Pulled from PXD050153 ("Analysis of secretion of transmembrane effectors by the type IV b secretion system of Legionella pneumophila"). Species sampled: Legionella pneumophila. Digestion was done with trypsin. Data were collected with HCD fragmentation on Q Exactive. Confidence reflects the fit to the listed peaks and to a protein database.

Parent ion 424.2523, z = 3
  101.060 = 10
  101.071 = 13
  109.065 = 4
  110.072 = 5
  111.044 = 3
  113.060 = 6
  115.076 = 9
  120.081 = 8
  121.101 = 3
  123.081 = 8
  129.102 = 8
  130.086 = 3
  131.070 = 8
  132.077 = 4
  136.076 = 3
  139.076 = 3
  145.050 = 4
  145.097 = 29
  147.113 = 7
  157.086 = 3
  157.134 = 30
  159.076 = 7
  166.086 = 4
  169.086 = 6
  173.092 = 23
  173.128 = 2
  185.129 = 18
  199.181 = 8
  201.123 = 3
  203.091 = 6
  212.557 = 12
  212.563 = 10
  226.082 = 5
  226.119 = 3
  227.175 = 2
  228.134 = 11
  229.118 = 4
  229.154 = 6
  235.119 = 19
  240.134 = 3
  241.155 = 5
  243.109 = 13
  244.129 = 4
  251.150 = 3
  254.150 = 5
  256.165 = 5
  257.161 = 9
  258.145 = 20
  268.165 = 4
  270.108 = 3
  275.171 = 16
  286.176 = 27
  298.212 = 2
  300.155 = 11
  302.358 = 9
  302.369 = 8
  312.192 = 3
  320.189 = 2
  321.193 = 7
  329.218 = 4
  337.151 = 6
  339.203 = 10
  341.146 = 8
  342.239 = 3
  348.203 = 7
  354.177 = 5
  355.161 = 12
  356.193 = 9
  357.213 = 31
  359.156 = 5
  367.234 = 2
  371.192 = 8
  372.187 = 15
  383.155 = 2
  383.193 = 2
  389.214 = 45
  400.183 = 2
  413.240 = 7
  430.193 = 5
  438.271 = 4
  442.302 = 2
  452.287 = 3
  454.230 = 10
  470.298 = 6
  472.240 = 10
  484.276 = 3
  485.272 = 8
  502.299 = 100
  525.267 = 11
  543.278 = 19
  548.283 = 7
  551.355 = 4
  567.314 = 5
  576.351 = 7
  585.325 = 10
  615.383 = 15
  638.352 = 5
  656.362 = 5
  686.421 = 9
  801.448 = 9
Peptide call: TAIAIDAIINQK
Match confidence: 99%
Molecular formula: C56H99N15O18
Monoisotopic mass: 1269.7293 Da
Precursor error: +4.6 ppm
Matched intensity: 63%
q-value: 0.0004
From protein: ATP synthase subunit alpha 2 (atpA2, Q5ZR99)
Peak annotations: 101.071 is immonium Q; 129.102 is y1-H2O; 130.086 is y1-NH3; 145.097 is a2; 147.113 is y1; 157.134 is int. AI-CO; 173.092 is b2; 185.129 is int. AI; 199.181 is int. II-CO; 201.123 is int. ID-CO; 227.175 is int. II; 228.134 is int. IN; 229.118 is int. ID; 243.109 is int. NQ; 256.165 is int. AIA; 257.161 is y2-H2O; 258.145 is y2-NH3; 268.165 is b3-H2O; 275.171 is y2; 286.176 is b3; 298.212 is int. IAI; 300.155 is int. AID; 329.218 is a4; 339.203 is b4-H2O; 356.193 is int. INQ; 357.213 is b4; 371.192 is int. AIDA; 372.187 is y3-NH3; 389.214 is y3; 413.240 is int. IAID; 442.302 is a5; 452.287 is b5-H2O; 470.298 is b5; 485.272 is y4-NH3; 502.299 is y4; 567.314 is b6-H2O; 585.325 is b6; 615.383 is y5; 638.352 is b7-H2O; 656.362 is b7; 686.421 is y6; 801.448 is y7